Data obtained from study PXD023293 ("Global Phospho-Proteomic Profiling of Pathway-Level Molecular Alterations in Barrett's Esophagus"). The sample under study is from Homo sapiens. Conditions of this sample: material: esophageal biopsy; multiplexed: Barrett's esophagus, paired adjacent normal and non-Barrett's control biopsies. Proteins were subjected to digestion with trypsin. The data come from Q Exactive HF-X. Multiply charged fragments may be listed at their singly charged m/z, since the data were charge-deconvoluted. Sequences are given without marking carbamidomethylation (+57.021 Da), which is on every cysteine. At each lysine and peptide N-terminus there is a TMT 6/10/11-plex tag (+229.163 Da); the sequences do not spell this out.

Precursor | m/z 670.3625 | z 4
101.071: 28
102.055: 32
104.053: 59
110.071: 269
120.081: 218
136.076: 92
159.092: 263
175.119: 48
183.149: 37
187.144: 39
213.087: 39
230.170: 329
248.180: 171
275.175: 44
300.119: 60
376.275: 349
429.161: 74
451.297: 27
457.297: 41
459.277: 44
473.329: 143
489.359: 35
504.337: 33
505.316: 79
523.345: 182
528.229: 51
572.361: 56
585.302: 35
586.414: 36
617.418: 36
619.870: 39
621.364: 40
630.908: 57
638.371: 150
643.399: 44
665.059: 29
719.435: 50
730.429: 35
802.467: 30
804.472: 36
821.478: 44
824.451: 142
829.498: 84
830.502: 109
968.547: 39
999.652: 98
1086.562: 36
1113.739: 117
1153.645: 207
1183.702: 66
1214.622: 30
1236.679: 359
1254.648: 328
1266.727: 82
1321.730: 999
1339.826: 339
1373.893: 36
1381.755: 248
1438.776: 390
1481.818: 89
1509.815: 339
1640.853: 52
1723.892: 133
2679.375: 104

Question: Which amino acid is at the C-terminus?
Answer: The residue is lysine (K).

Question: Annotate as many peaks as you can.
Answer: 376.275 y1 +K, 523.345 y2 +F, 638.371 y3 +D, 824.451 y4 +W, 1153.645 b6, 1266.727 b7 +I, 1381.755 b8 +D, 1438.776 b9 +G, 1509.815 b10 +A, 1640.853 b11 +M, 1723.892 b12-H2O, 1481.818 a10, 104.053 imm M, 120.081 imm F, 159.092 imm W, 230.170 intact tag

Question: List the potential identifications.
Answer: KFCTTGIDGAMTIWDFK (0.99)

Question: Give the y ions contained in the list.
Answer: y1, y2, y3 and y4.

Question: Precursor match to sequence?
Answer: Error -0.3 ppm vs. calculated m/z 670.3627.

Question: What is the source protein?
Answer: Actin-related protein 2/3 complex subunit 1A (ARPC1A, Q92747), residues 342 to 358.

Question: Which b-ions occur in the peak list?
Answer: b6, b7, b8, b9, b10 and b11.